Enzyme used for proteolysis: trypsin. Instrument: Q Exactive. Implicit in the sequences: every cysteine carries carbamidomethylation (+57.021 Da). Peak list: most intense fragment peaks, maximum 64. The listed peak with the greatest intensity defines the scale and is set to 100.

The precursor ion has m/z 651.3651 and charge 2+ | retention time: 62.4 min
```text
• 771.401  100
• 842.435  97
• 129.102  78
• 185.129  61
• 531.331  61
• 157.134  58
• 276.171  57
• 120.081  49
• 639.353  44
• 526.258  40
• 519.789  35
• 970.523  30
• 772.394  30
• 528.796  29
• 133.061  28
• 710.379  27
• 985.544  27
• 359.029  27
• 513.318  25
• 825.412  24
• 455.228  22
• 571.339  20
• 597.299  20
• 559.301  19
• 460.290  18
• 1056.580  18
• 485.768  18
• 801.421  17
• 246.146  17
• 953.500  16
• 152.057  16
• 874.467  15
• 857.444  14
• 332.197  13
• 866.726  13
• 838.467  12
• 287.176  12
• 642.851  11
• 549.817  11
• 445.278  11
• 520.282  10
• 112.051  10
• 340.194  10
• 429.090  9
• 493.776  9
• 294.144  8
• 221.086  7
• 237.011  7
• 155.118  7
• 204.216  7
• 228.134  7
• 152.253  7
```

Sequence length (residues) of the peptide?
12 residues long.

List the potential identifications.
1. ALFKAPNDKALN [firm]

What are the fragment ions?
771.401 y7
842.435 y8
185.129 b2
531.331 b5
157.134 a2
276.171 internal-FK
120.081 imm F
526.258 internal-PNDKA
519.789 b10-H2O²⁺
970.523 y9
528.796 b10²⁺
133.061 y1
985.544 b9
513.318 b5-H2O
825.412 y8-NH3
455.228 internal-PNDK
559.301 y10²⁺
460.290 b4
1056.580 b10
485.768 y9²⁺
246.146 y2
953.500 y9-NH3
857.444 b8
332.197 b3
642.851 parent-NH3²⁺
445.278 y4
520.282 b10-NH3²⁺
228.134 y2-H2O

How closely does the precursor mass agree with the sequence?
m/z (calc) = 651.3642; error = +1.3 ppm.

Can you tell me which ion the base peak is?
Assignment for m/z 771.401: y7, i.e. the last 7 residues (PNDKALN), charge 1+.

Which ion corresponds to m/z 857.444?
m/z 857.444 corresponds to b8, i.e. the first 8 residues (ALFKAPND), charge 1+.